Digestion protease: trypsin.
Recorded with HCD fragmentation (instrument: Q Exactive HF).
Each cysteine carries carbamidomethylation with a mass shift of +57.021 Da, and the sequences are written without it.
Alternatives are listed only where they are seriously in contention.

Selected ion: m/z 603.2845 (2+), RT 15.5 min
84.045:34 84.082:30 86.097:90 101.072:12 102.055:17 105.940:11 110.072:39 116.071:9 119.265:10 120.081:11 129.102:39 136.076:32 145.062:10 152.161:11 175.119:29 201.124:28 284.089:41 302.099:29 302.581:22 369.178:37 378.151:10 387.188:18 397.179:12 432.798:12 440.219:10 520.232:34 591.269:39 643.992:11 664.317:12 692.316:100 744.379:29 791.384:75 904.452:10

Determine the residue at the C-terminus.
Arginine, symbol R.

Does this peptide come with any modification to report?
No, none.

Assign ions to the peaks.
| m/z | ion |
|---|---|
| 84.045 | E-H2O immonium |
| 86.097 | L/I immonium |
| 101.072 | Q immonium |
| 102.055 | a1 |
| 175.119 | y1 |
| 201.124 | int. VT |
| 284.089 | b3-H2O |
| 302.099 | b3 |
| 387.188 | y7-H2O++ |
| 520.232 | y4 |
| 591.269 | y5 |
| 692.316 | y6 |
| 791.384 | y7 |

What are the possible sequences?
EGDIVTAGQCR
Confidence in the match: secure
Next best: none

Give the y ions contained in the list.
y1, y4, y5, y6 and y7.

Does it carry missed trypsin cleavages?
Missed sites: 0.

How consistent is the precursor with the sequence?
The m/z calculates to 603.2826, so the error is +3.2 ppm.

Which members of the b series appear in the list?
b3.